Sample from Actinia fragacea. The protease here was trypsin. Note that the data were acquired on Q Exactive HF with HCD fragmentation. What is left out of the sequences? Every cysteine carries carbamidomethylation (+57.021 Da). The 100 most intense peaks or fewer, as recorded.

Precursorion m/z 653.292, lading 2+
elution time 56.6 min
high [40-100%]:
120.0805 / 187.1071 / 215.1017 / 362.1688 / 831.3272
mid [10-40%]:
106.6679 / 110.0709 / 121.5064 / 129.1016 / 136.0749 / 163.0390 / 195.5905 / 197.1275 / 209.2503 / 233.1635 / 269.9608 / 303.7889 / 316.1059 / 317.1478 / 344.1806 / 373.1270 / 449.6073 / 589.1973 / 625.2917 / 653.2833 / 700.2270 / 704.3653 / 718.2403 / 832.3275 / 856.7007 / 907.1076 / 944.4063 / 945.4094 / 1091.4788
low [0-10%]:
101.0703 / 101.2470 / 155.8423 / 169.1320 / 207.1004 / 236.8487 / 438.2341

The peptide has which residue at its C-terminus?
Cysteine, i.e. C.

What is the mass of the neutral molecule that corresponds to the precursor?
1304.569 Da, the result of (m/z minus 1.00728) times 2.

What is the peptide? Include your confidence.
1. DVFILETDGHC, 99%

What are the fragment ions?
316.1059: y2
373.1270: y3
589.1973: y5
718.2403: y6
831.3272: y7
944.4063: y8
1091.4788: y9
215.1017: b2
362.1688: b3
700.2270: y6-H2O
187.1071: a2
344.1806: internal LET
110.0709: imm H
120.0805: imm F
832.3275: y7 iso1
945.4094: y8 iso1